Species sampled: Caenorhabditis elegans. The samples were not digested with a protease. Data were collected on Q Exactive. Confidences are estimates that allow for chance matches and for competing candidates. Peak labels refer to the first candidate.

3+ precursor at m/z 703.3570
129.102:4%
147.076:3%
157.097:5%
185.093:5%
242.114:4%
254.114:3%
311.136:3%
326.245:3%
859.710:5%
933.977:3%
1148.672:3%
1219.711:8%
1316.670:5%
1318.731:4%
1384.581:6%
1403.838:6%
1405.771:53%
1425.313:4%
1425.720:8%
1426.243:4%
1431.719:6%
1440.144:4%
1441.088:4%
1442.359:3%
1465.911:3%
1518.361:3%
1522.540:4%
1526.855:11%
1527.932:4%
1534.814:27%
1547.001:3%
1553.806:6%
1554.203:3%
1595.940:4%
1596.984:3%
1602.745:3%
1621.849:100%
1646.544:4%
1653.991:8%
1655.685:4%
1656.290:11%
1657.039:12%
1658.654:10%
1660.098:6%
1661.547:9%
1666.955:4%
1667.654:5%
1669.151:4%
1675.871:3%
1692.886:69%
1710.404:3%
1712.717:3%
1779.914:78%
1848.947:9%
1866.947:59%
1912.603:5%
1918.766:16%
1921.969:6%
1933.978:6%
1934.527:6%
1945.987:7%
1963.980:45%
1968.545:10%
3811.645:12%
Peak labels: 157.097 -> internal PS-CO; 185.093 -> internal PS; 242.114 -> b3; 311.136 -> b4-H2O; 933.977 -> y18^2; 1148.672 -> y10; 1219.711 -> y11; 1405.771 -> y13; 1534.814 -> y14; 1621.849 -> y15; 1675.871 -> y16-NH3; 1692.886 -> y16; 1779.914 -> y17; 1848.947 -> y18-H2O; 1866.947 -> y18; 1945.987 -> y19-H2O
Leading candidate: SGPSSASEGEAYAFPGLRGLR-(amid)
How sure: good, 90%
Modifications: amidation on the C-terminus | Chemical formula: C91H142N28O30 | Precursor error: +2.1 ppm | Explained intensity: 59% | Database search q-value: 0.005 | Source protein: Neuropeptide-Like Protein (nlp-58, B3WFV5) | Protein positions: 41-61 | Measured neutral mass: 2107.049 Da | Residues whose order the peaks leave open: S1-P3, G9-E10, Y12-R21